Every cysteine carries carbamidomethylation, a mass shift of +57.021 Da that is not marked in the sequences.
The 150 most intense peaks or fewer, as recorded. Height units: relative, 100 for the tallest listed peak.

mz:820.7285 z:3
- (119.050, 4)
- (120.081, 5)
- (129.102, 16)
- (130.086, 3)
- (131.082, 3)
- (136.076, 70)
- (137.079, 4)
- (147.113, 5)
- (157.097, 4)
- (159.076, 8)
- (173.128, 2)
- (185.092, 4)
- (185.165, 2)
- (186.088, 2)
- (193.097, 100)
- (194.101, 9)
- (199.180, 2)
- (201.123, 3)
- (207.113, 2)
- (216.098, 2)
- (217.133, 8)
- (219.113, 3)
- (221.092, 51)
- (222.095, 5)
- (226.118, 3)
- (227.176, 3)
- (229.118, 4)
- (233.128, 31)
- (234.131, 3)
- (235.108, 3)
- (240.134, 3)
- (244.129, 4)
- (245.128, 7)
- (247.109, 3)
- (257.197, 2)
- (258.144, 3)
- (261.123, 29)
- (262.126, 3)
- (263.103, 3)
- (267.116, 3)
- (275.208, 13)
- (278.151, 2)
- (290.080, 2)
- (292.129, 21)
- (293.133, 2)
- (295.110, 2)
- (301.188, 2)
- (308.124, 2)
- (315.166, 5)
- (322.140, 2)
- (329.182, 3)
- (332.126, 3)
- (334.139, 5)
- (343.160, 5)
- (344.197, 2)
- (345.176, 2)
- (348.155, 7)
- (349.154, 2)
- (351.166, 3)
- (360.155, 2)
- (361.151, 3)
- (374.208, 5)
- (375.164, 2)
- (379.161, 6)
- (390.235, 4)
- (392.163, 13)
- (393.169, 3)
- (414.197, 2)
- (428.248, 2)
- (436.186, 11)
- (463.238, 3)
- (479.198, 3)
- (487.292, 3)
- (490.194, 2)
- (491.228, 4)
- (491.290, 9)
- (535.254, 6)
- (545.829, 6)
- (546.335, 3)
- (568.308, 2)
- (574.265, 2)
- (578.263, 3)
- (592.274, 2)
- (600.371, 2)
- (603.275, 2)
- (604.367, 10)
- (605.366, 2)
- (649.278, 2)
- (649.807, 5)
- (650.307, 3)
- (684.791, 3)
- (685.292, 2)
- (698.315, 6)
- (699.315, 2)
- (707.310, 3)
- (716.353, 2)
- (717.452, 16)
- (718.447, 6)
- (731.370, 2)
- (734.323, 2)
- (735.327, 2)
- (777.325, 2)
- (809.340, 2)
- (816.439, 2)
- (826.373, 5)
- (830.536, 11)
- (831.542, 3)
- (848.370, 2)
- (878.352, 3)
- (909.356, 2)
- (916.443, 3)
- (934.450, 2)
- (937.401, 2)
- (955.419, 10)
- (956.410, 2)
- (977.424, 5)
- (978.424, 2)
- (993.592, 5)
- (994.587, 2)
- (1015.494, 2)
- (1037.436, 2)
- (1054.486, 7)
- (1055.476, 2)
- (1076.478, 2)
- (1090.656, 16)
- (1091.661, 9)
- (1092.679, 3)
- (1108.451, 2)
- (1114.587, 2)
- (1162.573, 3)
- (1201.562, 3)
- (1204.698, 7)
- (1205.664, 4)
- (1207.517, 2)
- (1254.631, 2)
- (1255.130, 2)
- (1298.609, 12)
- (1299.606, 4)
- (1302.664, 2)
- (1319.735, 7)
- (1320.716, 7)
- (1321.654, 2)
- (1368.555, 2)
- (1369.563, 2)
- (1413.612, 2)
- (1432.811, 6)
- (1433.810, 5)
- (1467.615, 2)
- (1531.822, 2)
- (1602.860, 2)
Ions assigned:
mz,ion
147.11,y1+
436.19,y3+
535.25,y4+
698.32,y5+
826.37,y6+
955.42,y7+
1054.49,y8+
1201.56,y9+
1298.61,y10+
649.81,y10++
201.12,b2+
258.14,b3+
329.18,b4+
428.25,b5+
1162.57,b12+
129.10,y1-H2O+
130.09,y1-NH3+
937.40,y7-H2O+
592.27,y9-H2O++
240.13,b3-H2O+
568.31,b7-H2O+
731.37,b8-H2O+
916.44,b10-H2O+
173.13,a2+
301.19,a4+
216.10,int(SGA)
315.17,int(SGAV)
322.14,int(GTY)
343.16,int(NID)
344.20,int(PFV)
360.16,int(DPF)
414.20,int(ANID)
120.08,imm F
136.08,imm Y
137.08,imm Y M+1
650.31,y10++ M+1
699.32,y5+ M+1
1299.61,y10+ M+1
Proposed sequence: ISGAVGTYANIDPFVEQYVCEK (secure)
Molecular formula: C110H166N26O36S | Precursor mass error: -1.7 ppm | Share of listed intensity explained: 26% | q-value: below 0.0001 | From protein: Adenylosuccinate lyase (purB, P12047) | Protein positions: 180-201 | Taxon: Bacillus subtilis | Observed mass: 2459.164 Da | Residues whose order the peaks leave open: I1-S2, G6-D12, C20-E21

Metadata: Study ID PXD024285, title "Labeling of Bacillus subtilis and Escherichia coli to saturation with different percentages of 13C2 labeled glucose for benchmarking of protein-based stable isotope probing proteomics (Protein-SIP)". Species in the dataset: Escherichia coli and Bacillus subtilis subsp. subtilis 6051-HGW. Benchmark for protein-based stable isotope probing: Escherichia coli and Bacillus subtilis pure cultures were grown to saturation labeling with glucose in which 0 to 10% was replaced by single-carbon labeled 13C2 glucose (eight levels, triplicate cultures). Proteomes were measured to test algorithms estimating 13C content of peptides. Recorded for this sample: strain: ATCC 6051; material: cells; medium: Bacillus minimal medium with glucose; treatment: glucose-2-13C labeling; dose: 0% 13C2 glucose (natural abundance). Digestion protease: trypsin. Spectra were recorded on Q Exactive Plus using HCD fragmentation.